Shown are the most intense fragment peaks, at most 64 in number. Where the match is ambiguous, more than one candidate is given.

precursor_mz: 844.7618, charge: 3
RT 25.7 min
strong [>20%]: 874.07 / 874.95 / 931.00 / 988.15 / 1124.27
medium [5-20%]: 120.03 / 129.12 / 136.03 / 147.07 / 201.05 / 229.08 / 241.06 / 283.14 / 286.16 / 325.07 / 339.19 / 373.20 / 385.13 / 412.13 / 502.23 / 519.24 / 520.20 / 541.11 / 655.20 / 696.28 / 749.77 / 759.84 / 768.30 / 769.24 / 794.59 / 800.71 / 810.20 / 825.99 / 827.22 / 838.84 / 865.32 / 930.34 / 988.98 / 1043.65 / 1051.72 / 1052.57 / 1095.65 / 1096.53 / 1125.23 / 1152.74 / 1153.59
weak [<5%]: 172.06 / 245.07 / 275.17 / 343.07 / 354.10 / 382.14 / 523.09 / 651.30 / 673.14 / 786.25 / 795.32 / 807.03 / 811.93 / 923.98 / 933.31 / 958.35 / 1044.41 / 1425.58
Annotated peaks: y1 at 147.07, y2 at 275.17, y4 at 519.24, y9 at 1051.72, y13++ at 759.84, y15++ at 874.07, y16++ at 931.00, y17++ at 988.15, y19++ at 1095.65, y20++ at 1124.27, y21++ at 1152.74, b3 at 172.06, b4 at 229.08, b5 at 286.16, b6 at 343.07, b10 at 786.25, y1-H2O at 129.12, y4-NH3 at 502.23, b6-H2O at 325.07, b7-H2O at 412.13, b8-NH3 at 541.11, b9-H2O at 655.20, b10-H2O at 768.30, a4 at 201.05, precursor-H2O+++ at 838.84, immonium F at 120.03, y4 M+1 at 520.20
Leading candidate: GGGGGGSQDLPMRPVDFSNLAPFKK
Posterior probability: 99%
Other possibilities: none close
Modifications: none; Molecular formula: C111H174N32O34S; Theoretical neutral mass: 2531.2591 Da; Error: +1.8 ppm; Intensity explained: 58%; Bonds covered: 12 of 24; Order taken from the database: S7-Q8, P11-M12, R13-D16, F17-A21, P22-F23

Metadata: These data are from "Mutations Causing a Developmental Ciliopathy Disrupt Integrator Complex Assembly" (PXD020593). The study's record names Drosophila melanogaster and Homo sapiens. The sample: strain: S2. Digestion protease: trypsin. MS used: Orbitrap Fusion. The fragment scans are low resolution (about ±0.5 m/z).